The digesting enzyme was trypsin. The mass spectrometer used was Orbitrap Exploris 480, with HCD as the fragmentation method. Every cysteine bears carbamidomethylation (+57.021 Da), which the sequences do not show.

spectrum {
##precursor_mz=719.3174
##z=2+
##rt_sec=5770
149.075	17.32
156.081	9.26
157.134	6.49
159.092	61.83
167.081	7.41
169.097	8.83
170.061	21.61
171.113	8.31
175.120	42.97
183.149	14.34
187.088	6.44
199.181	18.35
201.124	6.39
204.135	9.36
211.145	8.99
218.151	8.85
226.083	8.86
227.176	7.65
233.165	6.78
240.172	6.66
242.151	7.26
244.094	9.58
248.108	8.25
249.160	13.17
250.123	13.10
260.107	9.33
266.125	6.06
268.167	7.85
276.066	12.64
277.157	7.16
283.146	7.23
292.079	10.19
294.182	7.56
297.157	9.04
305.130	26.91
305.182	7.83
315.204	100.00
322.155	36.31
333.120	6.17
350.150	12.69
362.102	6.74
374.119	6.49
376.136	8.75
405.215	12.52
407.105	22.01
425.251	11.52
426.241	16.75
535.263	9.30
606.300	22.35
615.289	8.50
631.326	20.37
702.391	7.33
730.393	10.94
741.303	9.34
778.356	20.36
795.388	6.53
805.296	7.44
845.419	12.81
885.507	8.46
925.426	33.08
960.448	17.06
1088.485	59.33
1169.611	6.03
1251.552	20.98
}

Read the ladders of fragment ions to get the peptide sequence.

A neutral mass of 1436.620 Da follows from the precursor at m/z 719.3174 with charge 2+.

y series, C-terminal residue first, counted from water plus a proton (19.018):
y1 175.120: +156.102 = R
y(n) 615.289: +440.169 = an unresolved gap
y(n) 778.356: +163.067 = Y
y(n) 925.426: +147.070 = F
y(n) 1088.485: +163.059 = Y
y(n) 1251.552: +163.067 = Y
Difference between MH+ and the last y ion: 186.08 = W

Putting the steps together: WYYFY[gap 440.169]R. This is not a full sequence.

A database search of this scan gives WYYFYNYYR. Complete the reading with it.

440.169: NYY, 440.170 by calculation
Peptide mass: 1436.619 Da (calculated).

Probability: 99%
Peak assignments:
- imm. W, 159.092
- y1, 175.120
- a2, 322.155
- b2, 350.150
- y4, 615.289
- y5, 778.356
- y6, 925.426
- y7, 1088.485
- y8, 1251.552